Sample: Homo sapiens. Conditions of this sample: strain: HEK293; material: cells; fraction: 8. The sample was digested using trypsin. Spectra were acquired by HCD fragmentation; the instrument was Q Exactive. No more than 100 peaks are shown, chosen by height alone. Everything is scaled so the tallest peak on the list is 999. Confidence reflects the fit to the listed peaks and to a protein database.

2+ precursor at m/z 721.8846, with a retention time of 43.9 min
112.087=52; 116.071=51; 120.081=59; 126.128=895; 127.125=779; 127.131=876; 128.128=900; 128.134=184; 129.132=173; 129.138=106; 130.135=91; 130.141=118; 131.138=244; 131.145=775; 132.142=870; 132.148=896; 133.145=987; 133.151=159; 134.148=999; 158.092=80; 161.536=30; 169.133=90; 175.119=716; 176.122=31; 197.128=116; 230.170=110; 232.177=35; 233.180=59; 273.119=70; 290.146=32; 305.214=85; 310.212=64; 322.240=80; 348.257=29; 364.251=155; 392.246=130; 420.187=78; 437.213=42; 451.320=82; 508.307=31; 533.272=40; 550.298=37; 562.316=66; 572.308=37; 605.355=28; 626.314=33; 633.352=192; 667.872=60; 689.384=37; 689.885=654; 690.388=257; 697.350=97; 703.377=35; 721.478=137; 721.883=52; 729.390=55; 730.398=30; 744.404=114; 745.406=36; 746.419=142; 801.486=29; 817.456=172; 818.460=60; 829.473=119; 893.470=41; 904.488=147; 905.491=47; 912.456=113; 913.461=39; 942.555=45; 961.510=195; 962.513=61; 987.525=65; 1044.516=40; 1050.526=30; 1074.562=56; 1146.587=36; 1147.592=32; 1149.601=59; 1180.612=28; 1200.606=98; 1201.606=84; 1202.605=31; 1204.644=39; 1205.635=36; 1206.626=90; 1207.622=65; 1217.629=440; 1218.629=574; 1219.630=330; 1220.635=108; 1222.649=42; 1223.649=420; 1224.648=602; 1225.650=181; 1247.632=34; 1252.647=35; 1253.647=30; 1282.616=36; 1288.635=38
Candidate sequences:
  [TMTpro]-SM[Oxidation]SAPVIFDR [99%]
Mods: a TMTpro tag on the N-terminus and oxidation on M2; Calculated monoisotopic mass: 1441.7560 Da; Precursor mass error: -0.9 ppm; Bond coverage: 8 of 9; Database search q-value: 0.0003; Species: Homo sapiens; Measured neutral mass: 1441.755 Da
Annotated peaks: 112.087 (Imm-R-NH3), 120.081 (Imm-F), 126.128 (reporter ion), 127.125 (reporter ion), 127.131 (reporter ion), 128.128 (reporter ion), 128.134 (reporter ion), 129.132 (reporter ion), 129.138 (reporter ion), 130.135 (reporter ion), 130.141 (reporter ion), 131.138 (reporter ion), 131.145 (reporter ion), 132.142 (reporter ion), 132.148 (reporter ion), 133.145 (reporter ion), 133.151 (reporter ion), 134.148 (reporter ion), 158.092 (y1-NH3), 175.119 (y1), 176.122 (y1 isotope), 273.119 (y2-NH3), 290.146 (y2), 305.214 (whole tag), 310.212 (internal PVI), 364.251 (a1), 392.246 (b1), 420.187 (y3-NH3), 437.213 (y3), 533.272 (y4-NH3), 550.298 (y4), 562.316 (b3-CH4SO), 572.308 (internal PVIFD), 626.314 (b3), 633.352 (b4-CH4SO), 689.885 (p-CH4SO++), 690.388 (p-CH4SO++ isotope), 697.350 (b4), 721.883 (p++), 729.390 (y6-NH3), 730.398 (y6-NH3 isotope), 746.419 (y6), 817.456 (y7), 818.460 (y7 isotope), 829.473 (b6-CH4SO), 893.470 (b6), 904.488 (y8), 905.491 (y8 isotope), 942.555 (b7-CH4SO), 987.525 (y9-CH4SO)